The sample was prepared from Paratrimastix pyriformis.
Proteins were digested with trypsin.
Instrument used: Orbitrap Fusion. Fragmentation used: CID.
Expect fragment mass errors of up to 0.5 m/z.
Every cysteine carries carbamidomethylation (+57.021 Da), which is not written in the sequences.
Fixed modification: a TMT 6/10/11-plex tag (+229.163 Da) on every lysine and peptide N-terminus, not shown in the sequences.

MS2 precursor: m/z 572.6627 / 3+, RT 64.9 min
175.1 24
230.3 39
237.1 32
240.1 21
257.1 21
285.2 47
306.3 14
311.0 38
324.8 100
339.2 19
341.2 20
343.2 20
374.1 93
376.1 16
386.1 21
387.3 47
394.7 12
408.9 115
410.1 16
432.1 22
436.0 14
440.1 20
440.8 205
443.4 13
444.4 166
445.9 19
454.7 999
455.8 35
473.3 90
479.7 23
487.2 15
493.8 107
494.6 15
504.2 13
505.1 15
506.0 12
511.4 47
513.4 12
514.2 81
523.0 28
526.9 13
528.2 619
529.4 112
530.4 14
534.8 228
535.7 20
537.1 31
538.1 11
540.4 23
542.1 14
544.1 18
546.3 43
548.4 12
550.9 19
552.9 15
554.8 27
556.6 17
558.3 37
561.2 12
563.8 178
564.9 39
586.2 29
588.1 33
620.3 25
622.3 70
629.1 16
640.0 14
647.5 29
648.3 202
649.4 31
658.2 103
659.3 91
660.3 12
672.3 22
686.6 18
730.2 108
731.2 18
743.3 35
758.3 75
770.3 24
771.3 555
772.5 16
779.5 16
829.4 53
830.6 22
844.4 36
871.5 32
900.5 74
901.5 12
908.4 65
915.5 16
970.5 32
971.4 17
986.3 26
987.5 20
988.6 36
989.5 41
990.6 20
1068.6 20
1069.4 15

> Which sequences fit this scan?
IPAHPAAVAADQAVR
Confidence: 0.99

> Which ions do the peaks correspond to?
| m/z | ion |
|---|---|
| 771.3 | b14^2 |
| 534.8 | y11^2 |
| 648.3 | b4 |
| 444.4 | b7^2 |
| 408.9 | b6^2 |
| 730.2 | y7 |
| 493.8 | b8^2 |
| 324.8 | b4^2 |
| 473.3 | y4 |
| 900.5 | y9 |
| 622.3 | b11^2 |
| 829.4 | y8 |
| 511.4 | b3 |
| 649.4 | b4 M+1 |
| 175.1 | y1 |
| 830.6 | y8 M+1 |
| 257.1 | y2-NH3 |
| 1068.6 | y11 |
| 343.2 | b1 |
| 731.2 | y7 M+1 |
| 1069.4 | y11 M+1 |
| 901.5 | y9 M+1 |

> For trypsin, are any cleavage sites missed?
No.

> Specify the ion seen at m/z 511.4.
The annotation at m/z 511.4 is b3, which stands for the first 3 residues (IPA), charge 1+.

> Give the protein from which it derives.
DNA double-strand break repair Rad50 ATPase (PAPYR_5885, A0ABQ8UKV2), residues 1621 to 1635.